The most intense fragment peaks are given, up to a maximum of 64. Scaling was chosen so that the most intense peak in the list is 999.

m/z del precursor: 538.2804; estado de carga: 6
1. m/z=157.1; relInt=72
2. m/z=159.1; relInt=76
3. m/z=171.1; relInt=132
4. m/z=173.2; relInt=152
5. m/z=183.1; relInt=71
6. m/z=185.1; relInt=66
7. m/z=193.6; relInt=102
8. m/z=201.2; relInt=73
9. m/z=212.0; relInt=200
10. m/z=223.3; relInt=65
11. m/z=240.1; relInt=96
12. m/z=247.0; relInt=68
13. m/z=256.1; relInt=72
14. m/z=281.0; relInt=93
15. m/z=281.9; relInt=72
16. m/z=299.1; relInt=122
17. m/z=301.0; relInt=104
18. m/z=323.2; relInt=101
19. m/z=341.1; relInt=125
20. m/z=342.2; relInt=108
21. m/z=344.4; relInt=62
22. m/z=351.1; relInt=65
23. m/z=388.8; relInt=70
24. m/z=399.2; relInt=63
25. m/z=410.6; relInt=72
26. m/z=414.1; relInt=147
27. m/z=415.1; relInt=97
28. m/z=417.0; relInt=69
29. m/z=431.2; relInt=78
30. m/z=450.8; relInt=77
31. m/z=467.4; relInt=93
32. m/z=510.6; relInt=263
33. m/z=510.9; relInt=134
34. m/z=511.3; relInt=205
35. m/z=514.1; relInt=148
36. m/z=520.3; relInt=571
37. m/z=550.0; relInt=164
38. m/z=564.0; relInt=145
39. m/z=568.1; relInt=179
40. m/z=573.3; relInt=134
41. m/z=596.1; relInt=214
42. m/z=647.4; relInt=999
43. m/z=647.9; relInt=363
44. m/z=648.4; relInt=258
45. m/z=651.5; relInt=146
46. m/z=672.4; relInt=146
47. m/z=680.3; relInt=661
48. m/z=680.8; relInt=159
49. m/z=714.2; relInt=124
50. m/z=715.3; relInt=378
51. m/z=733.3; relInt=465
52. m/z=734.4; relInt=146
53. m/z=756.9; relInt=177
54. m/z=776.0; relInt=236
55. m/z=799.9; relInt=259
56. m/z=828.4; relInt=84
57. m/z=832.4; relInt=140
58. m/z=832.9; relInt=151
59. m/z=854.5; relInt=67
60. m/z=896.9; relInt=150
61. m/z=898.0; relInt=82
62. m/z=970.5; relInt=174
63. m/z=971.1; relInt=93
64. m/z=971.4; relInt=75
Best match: QTSPPFGLEAGTVFELKEEGH(+57.02)KIVGFHGR
Certainty: about even, 40%
Not ruled out: QTSPPFGLEAGTVFELKEE(+57.02)GHKIVGFHGR - less likely, 10%; QTSPPFGLEAGTVFELK(+57.02)EEGHKIVGFHGR - less likely, 10%; QTSPPFGLEAGTVFELKEEGHK(+57.02)IVGFHGR - less likely, 5%; none of these - less likely, 35%
The fragments leave the site open.
Precursor neutral mass: 3223.639 Da
Peaks accounted for (first sequence): y1-H2O at 157.1, y3²⁺ at 185.1, b2-H2O at 212.0, b3-H2O at 299.1, y3-H2O at 351.1, b4 at 414.1, b5 at 511.3, y5 at 573.3, y16³⁺ or y11²⁺ at 647.4, y6 at 672.4, y17³⁺ at 680.3, y18³⁺ at 714.2, b7 at 715.3, y19³⁺ at 733.3, y20³⁺ at 756.9, y13²⁺ at 776.0, y21³⁺ at 799.9, b8 at 828.4, y14²⁺ at 832.9, y15²⁺ at 896.9, y16²⁺ or y26³⁺ at 970.5

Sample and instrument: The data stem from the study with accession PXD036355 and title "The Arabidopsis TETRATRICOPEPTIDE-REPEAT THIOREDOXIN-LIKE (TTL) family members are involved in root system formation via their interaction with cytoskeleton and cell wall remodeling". Biological source: Arabidopsis thaliana. Digested with trypsin. What were the spectra measured on? Orbitrap Fusion. Low-resolution MS/MS; allow 0.5 m/z on fragment masses.